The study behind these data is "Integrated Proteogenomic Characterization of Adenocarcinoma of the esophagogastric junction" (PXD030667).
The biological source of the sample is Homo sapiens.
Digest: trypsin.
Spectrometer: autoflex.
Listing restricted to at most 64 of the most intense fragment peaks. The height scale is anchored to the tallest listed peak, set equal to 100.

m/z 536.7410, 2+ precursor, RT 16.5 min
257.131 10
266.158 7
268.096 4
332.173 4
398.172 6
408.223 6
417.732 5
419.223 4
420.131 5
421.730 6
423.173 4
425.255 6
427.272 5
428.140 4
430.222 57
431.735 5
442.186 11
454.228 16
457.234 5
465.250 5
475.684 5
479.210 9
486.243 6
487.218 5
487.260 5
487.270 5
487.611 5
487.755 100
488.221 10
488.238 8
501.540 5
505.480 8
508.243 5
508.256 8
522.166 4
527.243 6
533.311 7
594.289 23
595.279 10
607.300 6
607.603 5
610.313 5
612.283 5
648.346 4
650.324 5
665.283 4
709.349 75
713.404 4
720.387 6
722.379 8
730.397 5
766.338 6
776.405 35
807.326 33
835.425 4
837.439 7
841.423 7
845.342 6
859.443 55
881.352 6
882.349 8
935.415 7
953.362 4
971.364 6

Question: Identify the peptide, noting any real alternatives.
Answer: HKPGLGEGT(ph)P (0.99)

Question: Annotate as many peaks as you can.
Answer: 487.755 = p-H3PO4++ | 709.349 = y8-H3PO4+ | 430.222 = b9-H3PO4++ | 859.443 = b9-H3PO4+ | 776.405 = b8+ | 807.326 = y8+ | 454.228 = internal-PGLGE | 442.186 = y5-H3PO4+ | 479.210 = b9++ | 533.311 = b5+ | 935.415 = y9+ | 266.158 = b2+ | 837.439 = y9-H3PO4+ | 612.283 = y7-H3PO4+ | 419.223 = y9-H3PO4++ | 522.166 = y5-H2O+

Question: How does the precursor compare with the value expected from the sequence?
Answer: Using the theoretical m/z of 536.7448, one obtains an error of -7.1 ppm.

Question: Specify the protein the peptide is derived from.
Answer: Protein S100-A9 (S100A9, P06702), residues 105 to 114.

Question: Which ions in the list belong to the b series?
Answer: b2, b5, b8 and b9.

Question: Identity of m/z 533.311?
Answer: Assignment for m/z 533.311: b5+, i.e. the first 5 residues (HKPGL), charge 1+.